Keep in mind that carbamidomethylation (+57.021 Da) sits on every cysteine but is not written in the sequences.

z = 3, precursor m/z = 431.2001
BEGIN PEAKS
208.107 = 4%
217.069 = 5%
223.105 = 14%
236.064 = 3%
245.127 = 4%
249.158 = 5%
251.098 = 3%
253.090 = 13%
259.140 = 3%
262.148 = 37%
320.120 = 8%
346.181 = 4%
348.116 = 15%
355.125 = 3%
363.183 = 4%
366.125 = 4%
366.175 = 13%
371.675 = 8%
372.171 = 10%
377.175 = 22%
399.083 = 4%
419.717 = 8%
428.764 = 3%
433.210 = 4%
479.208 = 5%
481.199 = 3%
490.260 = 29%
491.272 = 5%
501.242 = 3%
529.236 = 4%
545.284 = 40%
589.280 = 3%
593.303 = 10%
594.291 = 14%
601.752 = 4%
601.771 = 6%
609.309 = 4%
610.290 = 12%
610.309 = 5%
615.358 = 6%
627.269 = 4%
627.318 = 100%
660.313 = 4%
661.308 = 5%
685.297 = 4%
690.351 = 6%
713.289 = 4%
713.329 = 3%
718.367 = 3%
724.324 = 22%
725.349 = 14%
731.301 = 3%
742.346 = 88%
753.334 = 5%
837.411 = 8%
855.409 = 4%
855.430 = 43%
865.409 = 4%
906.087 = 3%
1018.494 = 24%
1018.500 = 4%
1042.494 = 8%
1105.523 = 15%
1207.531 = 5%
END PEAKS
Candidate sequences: {"ADSYIDHIDSR": "confident"}
PTMs: none | Chemical formula: C54H82N16O21 | Calculated mass: 1290.5840 Da | Backbone bonds with an ion: 8 of 10 | Species: Caulobacter vibrioides | Precursor neutral mass: 1290.578 Da | Residues whose order the peaks leave open: A1-D2, S10-R11
Fragment matches: 627.32 y5, 742.35 y6, 855.43 y7, 262.15 y2, 490.26 y4, 1018.49 y8, 724.32 y6-H2O, 377.18 y3, 348.12 internal DSY-H2O, 1105.52 y9, 366.18 internal IDH, 253.09 internal DH, 610.29 y5-NH3, 371.68 y6(2+), 837.41 y7-H2O, 601.77 y10-H2O(2+), 479.21 internal DSYI, 245.13 y2-NH3, 609.31 y5-H2O, 366.13 internal DSY, 529.24 internal YIDH, 481.20 internal DHID, 501.24 y8-NH3(2+)

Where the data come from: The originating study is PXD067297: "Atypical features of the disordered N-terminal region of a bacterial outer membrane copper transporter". The sample under study is from Caulobacter vibrioides NA1000. Sample conditions: strain: NA1000; medium: PYE. The proteins had been digested by trypsin. Instrument for these spectra: timsTOF Pro.